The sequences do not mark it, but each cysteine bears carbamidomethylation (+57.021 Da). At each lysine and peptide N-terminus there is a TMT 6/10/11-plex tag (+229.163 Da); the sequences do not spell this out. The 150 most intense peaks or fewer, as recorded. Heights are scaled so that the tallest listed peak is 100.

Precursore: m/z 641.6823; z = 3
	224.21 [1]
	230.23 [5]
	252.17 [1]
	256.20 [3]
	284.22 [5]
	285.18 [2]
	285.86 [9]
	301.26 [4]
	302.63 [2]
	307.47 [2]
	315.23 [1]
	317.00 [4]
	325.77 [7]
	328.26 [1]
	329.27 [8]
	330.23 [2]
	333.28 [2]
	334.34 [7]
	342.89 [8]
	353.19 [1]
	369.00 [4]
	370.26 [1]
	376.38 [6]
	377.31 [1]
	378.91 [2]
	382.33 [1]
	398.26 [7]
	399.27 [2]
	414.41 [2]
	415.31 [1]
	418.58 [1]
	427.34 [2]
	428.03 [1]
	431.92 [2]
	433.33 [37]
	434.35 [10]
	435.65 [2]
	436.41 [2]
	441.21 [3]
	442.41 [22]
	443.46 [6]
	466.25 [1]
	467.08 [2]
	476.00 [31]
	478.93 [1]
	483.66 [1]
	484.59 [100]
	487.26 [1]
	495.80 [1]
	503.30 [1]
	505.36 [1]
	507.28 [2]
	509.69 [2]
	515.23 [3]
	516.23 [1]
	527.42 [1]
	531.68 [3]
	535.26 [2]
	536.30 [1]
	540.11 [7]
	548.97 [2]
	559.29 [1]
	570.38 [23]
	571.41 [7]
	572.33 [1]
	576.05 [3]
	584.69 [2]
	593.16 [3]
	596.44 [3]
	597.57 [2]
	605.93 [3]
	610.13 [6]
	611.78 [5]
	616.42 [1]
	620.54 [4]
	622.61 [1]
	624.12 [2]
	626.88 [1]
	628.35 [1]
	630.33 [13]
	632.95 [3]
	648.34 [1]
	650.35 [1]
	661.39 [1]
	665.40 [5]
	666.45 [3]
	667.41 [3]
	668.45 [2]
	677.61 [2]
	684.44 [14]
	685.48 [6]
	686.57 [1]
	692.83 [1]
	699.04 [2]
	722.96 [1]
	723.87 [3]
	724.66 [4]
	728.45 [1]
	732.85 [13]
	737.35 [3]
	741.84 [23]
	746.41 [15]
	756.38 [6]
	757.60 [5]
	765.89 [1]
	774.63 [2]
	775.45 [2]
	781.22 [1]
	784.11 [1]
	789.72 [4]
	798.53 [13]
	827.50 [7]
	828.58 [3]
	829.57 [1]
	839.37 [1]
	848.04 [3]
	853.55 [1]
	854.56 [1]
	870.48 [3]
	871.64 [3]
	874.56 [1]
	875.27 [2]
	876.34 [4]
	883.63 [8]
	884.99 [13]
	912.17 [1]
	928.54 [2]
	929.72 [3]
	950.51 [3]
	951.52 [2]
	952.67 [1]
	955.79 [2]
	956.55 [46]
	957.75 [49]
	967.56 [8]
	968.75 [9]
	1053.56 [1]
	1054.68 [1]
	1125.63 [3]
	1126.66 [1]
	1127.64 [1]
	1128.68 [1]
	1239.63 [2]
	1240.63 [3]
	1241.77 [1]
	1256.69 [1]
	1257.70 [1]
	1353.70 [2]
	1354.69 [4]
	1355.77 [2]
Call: VLPGCAEPWNHGK [confident]
Mass error: +0.6 ppm
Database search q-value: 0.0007
From protein: Immunoglobulin heavy constant alpha 1 (IGHA1, P01876)
Protein positions: 188-200
Taxon: Homo sapiens
Observed mass: 1922.025 Da
Specificity: one end was not made by the enzyme
Fragment matches: y3++ 285.86 | a1+ 301.26 | b1+ 329.27 | y4++ 342.89 | y1+ 376.38 | y1+ 13C 377.31 | y2+ 433.33 | y2+ 13C 434.35 | b2+ 442.41 | b2+ 13C 443.46 | y6++ 484.59 | y3+ 570.38 | y3+ 13C 571.41 | b4+ 596.44 | y4-NH3+ 667.41 | y4+ 684.44 | y4+ 13C 685.48 | y11-NH3++ or y11-H2O++ 732.85 | y11++ 741.84 | b5+ 756.38 | b6+ 827.50 | b6+ 13C 828.58 | y5+ 870.48 | b7+ 956.55 | y6+ 967.56 | b10+ 1353.70

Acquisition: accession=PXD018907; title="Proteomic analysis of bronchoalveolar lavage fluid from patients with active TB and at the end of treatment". The sample material stems from Homo sapiens. BALF supernatant filtered, concentrated, albumin/IgG depleted, acetone precipitated, FASP trypsin digestion, TMT 10-plex labelling, pooled, C18 StageTip high-pH fractionation (10 fractions); nanoLC C18, Orbitrap Fusion Lumos, positive DDA SPS-MS3. The proteins were cleaved with trypsin. The instrument was Orbitrap Fusion Lumos, and the fragmentation method was CID. Fragment m/z values are accurate only to about 0.5.